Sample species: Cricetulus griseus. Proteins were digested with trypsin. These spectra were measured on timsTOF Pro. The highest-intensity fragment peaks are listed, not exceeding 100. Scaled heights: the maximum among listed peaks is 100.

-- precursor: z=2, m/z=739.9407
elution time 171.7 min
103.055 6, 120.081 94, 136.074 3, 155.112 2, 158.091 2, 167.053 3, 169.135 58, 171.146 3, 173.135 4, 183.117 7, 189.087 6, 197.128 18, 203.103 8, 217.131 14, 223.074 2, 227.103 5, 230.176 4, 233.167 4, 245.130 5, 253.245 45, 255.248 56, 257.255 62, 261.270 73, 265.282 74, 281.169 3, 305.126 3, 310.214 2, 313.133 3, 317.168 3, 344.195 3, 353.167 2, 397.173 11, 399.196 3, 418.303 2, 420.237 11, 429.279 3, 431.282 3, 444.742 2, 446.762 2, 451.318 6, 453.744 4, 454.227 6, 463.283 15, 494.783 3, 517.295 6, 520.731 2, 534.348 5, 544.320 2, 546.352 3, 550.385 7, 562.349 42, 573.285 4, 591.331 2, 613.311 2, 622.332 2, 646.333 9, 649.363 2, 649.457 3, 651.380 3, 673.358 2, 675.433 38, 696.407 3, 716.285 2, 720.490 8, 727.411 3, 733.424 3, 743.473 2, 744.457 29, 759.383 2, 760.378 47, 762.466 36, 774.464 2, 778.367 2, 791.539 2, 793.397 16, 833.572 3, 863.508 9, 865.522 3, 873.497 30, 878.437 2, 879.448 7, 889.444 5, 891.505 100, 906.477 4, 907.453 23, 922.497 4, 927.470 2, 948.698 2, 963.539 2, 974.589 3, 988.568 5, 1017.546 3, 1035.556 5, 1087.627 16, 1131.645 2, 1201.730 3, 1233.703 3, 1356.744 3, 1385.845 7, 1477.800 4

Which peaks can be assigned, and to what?
463.283 (b(2) +(tmtpro)-SA) | 562.349 (b(3) +V) | 675.433 (b(4) +L) | 762.466 (b(5) +S) | 891.505 (b(6) +E) | 988.568 (b(7) +P) | 1087.627 (b(8) +V) | 744.457 (b(5)-H2O) | 873.497 (b(6)-H2O) | 534.348 (a(3)) | 863.508 (a(6)) | 120.081 (Imm-F)

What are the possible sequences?
  (tmtpro)-SAVLSEPVLFL | 95%